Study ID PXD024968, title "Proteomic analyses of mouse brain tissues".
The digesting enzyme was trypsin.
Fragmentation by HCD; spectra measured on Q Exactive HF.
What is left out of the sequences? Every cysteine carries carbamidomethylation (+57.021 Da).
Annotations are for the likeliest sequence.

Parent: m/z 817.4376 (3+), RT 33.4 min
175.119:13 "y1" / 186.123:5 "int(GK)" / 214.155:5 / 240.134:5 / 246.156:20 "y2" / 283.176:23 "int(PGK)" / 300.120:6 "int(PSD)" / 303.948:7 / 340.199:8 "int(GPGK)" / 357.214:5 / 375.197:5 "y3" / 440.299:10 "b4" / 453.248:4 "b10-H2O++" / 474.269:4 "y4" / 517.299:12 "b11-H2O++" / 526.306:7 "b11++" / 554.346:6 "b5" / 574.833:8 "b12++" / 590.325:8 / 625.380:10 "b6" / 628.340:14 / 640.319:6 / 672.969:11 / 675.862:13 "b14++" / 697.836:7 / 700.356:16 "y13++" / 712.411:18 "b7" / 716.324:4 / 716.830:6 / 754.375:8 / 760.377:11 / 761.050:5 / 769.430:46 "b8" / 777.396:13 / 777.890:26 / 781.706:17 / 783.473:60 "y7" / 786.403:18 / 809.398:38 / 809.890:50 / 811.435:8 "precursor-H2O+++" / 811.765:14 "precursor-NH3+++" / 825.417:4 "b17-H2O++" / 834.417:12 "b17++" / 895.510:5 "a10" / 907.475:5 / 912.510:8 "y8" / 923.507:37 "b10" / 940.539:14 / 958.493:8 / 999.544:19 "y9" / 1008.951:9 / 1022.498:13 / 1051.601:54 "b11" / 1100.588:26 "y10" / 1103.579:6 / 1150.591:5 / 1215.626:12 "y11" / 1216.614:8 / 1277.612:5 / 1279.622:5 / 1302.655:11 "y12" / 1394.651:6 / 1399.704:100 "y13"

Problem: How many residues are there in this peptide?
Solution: 24 residues.

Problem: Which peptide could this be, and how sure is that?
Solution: {"IRAVNASGPGKPSDTSEPVLVEAR": 0.99}

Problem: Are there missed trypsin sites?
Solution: Yes: after R2 (1 in all).